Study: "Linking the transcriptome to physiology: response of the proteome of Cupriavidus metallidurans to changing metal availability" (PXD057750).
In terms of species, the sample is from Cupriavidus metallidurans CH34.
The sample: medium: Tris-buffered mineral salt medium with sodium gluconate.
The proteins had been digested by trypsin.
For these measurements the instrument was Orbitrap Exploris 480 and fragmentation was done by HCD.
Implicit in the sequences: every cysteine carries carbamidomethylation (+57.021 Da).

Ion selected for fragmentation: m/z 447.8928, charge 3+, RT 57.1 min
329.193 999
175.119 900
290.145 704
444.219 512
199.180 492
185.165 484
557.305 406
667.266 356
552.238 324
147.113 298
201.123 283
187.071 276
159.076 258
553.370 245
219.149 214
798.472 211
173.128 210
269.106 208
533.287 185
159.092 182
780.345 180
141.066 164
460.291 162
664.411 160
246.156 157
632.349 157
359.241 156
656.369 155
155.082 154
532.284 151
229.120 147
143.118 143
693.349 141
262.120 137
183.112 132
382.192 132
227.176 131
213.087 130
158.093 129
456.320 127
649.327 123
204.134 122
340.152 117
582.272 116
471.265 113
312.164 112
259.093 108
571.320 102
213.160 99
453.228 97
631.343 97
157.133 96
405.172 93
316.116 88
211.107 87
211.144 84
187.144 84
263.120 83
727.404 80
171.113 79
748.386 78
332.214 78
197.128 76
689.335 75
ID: GEEVEAAVIDGPR
Conf.: 0.99
Monoisotopic mass: 1340.6572 Da; Bond coverage: 8 of 12; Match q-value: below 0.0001; Protein match: Ornithine carbamoyltransferase (argF, Q1LJA1); Position in protein: 269-281; Taxon: Cupriavidus metallidurans; Stretches of unproven order: G1-E2, V4-A6, G11-P12
Peak identities: 329.193 y3; 175.119 y1; 444.219 y4; 557.305 y5; 187.071 b2; 159.076 a2; 656.369 y6; 158.093 y1-NH3; 312.164 y3-NH3; 316.116 b3; 727.404 y7